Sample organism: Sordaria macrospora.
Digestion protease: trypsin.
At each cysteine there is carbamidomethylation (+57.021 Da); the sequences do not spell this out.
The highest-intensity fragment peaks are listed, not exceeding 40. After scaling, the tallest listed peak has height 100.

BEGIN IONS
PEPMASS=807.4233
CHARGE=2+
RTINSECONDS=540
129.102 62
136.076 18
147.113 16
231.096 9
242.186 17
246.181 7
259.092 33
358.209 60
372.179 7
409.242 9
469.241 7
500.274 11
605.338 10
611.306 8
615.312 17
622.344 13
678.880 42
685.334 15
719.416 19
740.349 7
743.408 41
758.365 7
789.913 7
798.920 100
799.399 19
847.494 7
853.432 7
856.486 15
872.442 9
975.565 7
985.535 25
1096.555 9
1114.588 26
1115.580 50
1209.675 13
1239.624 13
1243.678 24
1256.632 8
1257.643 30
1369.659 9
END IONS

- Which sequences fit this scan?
  #1 EELKEEIKQEPNK (confidence 99%)

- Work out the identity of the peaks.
  m/z 798.920: parent-NH3++
m/z 129.102: y1-H2O+
m/z 358.209: y3+
m/z 743.408: y6+
m/z 259.092: b2+
m/z 1114.588: y9+
m/z 985.535: y8+
m/z 615.312: y5+
m/z 242.186: int LK
m/z 147.113: y1+
m/z 856.486: y7+
m/z 1239.624: b10-NH3+
m/z 500.274: b4+
m/z 1096.555: y9-H2O+
m/z 231.096: a2+
m/z 611.306: b5-H2O+
m/z 1256.632: b10+
m/z 469.241: y4-H2O+
m/z 853.432: b7-H2O+
m/z 758.365: b6+
m/z 372.179: b3+
m/z 740.349: b6-H2O+

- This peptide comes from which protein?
  Uncharacterized protein (SMACR_03335, A0A8S8ZEV2), residues 15 to 27.

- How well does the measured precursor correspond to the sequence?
  The deviation from the calculated m/z of 807.4227 is +0.8 ppm.

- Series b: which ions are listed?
  b2, b3, b4, b6 and b10.

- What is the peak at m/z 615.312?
  m/z 615.312 is due to y5+, that is, the last 5 residues (QEPNK), charge 1+.